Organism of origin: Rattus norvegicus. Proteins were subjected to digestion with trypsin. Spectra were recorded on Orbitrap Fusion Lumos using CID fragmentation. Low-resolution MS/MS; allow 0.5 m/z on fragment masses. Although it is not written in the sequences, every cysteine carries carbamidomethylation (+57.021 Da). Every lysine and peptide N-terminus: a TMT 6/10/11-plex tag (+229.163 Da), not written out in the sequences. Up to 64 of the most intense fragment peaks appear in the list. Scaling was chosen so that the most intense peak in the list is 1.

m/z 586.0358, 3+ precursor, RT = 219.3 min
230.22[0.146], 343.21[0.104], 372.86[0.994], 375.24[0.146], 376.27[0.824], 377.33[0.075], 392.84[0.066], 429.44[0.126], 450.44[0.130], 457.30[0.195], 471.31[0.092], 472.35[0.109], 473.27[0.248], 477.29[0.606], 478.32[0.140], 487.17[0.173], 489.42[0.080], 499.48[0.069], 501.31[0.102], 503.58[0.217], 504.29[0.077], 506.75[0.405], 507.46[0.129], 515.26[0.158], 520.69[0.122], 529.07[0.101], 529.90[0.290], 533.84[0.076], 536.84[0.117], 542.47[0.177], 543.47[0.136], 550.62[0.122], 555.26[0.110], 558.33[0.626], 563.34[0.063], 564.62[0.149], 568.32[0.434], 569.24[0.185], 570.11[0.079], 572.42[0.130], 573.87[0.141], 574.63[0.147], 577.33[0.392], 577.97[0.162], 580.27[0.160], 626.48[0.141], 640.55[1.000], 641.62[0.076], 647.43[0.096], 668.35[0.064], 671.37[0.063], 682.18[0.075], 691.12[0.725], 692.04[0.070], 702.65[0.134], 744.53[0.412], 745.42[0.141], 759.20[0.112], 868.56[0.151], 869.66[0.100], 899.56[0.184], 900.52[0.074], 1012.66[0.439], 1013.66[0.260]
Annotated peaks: y1 +K = 376.27, y2 +T = 477.29, y4 +GI = 647.43, y5 +P = 744.53, y5^2 = 372.86, y6^2 +L = 429.44, b2 +NL = 457.30, b3 +T = 558.33, b4 +L = 671.37, b5^2 +I = 392.84, b6 +D = 899.56, b6^2 = 450.44, b7 +L = 1012.66, b7^2 = 506.75, b8^2 +P = 555.26, b10^2 +GI = 640.55, b11^2 +T = 691.12, y3-H2O = 572.42, parent-H2O^3 = 580.27, y1 M+1 = 377.33, y2 M+1 = 478.32, y5 M+1 = 745.42, b6 M+1 = 900.52, b7 M+1 = 1013.66
Candidates:
  NLTLIDLPGITK (99%)
Chemical formula: C75[13C]8H144N16[15N]2O22; Precursor error: -3.2 ppm; Share of listed intensity explained: 58%; Measured neutral mass: 1755.086 Da